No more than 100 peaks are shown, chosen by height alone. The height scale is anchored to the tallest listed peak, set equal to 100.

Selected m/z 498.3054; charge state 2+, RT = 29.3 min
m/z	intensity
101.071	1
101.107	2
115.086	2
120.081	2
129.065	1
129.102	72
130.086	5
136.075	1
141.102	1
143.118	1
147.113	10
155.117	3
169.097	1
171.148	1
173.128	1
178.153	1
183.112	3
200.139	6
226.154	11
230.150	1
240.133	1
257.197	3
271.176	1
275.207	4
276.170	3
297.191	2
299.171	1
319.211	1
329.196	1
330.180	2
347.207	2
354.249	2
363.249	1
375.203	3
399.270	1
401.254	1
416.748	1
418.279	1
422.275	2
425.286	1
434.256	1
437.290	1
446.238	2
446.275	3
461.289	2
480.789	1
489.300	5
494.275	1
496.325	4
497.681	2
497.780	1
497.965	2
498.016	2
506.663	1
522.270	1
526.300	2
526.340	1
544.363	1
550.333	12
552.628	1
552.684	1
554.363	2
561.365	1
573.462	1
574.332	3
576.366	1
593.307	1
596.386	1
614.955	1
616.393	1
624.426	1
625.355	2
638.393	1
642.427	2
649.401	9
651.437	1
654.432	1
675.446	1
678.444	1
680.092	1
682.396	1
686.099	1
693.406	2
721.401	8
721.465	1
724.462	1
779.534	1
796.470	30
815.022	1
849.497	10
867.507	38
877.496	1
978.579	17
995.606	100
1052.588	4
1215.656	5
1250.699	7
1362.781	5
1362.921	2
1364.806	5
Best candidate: KAFVGAFKK
Match confidence: very high
Modifications: none
Elemental formula: C49H78N12O10
Calculated monoisotopic mass: 994.5964 Da
Share of listed intensity explained: 71%
Cleavages seen: 7 of 8
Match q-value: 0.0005
Order not fixed by the main ion series: G5-A6
Assignments: 995.606 = precursor, 129.102 = y1-H2O, 867.507 = y8, 796.470 = y7, 550.333 = y5, 849.497 = b8, 147.113 = y1, 649.401 = y6, 721.401 = b7, 200.139 = b2, 489.300 = precursor-H2O²⁺, 130.086 = y1-NH3, 275.207 = y2, 257.197 = y2-H2O, 183.112 = b2-NH3, 574.332 = b6, 375.203 = internal AFVG, 446.275 = b4, 347.207 = b3, 101.107 = a1, 422.275 = y3, 120.081 = imm(F), 693.406 = a7, 330.180 = b3-NH3, 418.279 = a4, 329.196 = b3-H2O, 434.256 = y8²⁺, 319.211 = a3

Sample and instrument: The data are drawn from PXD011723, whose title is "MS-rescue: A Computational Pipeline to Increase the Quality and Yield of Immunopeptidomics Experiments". Biological source: Homo sapiens. The spectra come from peptides that were not subjected to protease digestion. Recorded on Orbitrap Fusion Lumos.